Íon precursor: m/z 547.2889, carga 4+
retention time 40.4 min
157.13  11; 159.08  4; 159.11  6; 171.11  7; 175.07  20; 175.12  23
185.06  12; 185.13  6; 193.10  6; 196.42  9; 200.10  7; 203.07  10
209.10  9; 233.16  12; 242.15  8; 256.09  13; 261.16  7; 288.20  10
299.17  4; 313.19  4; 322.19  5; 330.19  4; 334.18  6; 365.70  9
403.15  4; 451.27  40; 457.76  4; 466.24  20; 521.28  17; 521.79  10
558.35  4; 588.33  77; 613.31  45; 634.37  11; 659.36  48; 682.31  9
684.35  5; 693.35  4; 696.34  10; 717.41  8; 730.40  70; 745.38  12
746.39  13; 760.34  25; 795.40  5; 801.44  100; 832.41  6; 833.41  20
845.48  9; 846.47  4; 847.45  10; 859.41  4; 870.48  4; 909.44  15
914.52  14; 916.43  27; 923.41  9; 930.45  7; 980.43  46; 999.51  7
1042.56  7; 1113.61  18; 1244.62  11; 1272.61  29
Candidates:
- DSAEKREASVAGAIAAAHYIR | 99%
Precursor error: +1.1 ppm | Share of listed intensity explained: 60% | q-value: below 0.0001 | Source protein: Fructose-bisphosphate aldolase (SMACR_08213, A0A8S8ZDL3) | Organism: Sordaria macrospora | Residues whose order the peaks leave open: D1-S2, A3-E4, K5-V10, G12-A13
Ions assigned:
157.13  11 (int(AI-28)); 159.08  4 (int(SA)); 159.11  6 (none); 171.11  7 (int(VA)); 175.07  20 (a2); 175.12  23 (y1)
185.06  12 (b2-18); 185.13  6 (int(AI)); 193.10  6 (none); 196.42  9 (none); 200.10  7 (int(AGA)); 203.07  10 (b2)
209.10  9 (int(AH)); 233.16  12 (none); 242.15  8 (int(GAI)); 256.09  13 (b3-18); 261.16  7 (none); 288.20  10 (y2)
299.17  4 (int(VAGA)); 313.19  4 (int(AGAI)); 322.19  5 (none); 330.19  4 (y5^2+); 334.18  6 (none); 365.70  9 (y6^2+)
403.15  4 (b4); 451.27  40 (y3); 457.76  4 (y8^2+); 466.24  20 (none); 521.28  17 (none); 521.79  10 (y10^2+)
558.35  4 (none); 588.33  77 (y4); 613.31  45 (none); 634.37  11 (none); 659.36  48 (y5); 682.31  9 (none)
684.35  5 (b14-18^2+); 693.35  4 (b14^2+); 696.34  10 (none); 717.41  8 (none); 730.40  70 (y6); 745.38  12 (none)
746.39  13 (none); 760.34  25 (none); 795.40  5 (none); 801.44  100 (y7); 832.41  6 (none); 833.41  20 (none)
845.48  9 (none); 846.47  4 (none); 847.45  10 (none); 859.41  4 (none); 870.48  4 (none); 909.44  15 (none)
914.52  14 (y8); 916.43  27 (none); 923.41  9 (none); 930.45  7 (none); 980.43  46 (none); 999.51  7 (none)
1042.56  7 (none); 1113.61  18 (y11); 1244.62  11 (a13); 1272.61  29 (b13)

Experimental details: Species of origin: Sordaria macrospora. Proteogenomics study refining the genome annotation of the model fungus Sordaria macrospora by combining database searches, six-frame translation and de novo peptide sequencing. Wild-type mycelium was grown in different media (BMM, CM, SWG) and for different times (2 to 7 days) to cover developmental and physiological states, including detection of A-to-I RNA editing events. Recorded for this sample: strain: R19027 (wild type); genotype: wild type; genome: PRJNA391581; material: mycelium; time: 7 days; medium: BMM liquid medium; method: trypsin digestion, pH 8. Peptides were generated by digestion with trypsin.